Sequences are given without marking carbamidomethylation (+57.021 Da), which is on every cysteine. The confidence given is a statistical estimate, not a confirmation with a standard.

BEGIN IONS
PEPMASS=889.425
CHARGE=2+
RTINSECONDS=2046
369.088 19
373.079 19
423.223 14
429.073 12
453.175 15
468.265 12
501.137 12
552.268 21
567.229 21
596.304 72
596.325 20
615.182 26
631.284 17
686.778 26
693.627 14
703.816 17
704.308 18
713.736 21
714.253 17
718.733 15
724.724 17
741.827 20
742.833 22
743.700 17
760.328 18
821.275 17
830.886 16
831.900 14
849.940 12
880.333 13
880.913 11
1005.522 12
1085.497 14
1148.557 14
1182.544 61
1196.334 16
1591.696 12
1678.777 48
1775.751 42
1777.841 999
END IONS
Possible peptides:
1. VPVGDQPPDIEY[Phospho]QIK [probable]
Modified residues: phosphorylation on Y12
Calculated monoisotopic mass: 1776.8335 Da
Intensity explained: 72%
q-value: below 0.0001
Organism: Homo sapiens
Residues the ladder does not order: P2-V3, G4-Q6, P8-I10, Y12-K15
Peak identities:
y4 631.284
y5 760.328
y8 1085.497
y9 1182.544
y12^2+ 741.827
y14 1678.777
b6 596.304
y11-18^2+ 704.308
y14-18^2+ 830.886
parent-17^2+ 880.913
parent 1777.841

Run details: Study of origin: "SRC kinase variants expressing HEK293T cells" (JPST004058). Sample organism: Homo sapiens. Sample conditions: strain: HEK293T; material: cell lysate; extract: TiO2 phosphopeptide enrichment. Proteins were cut into peptides with trypsin.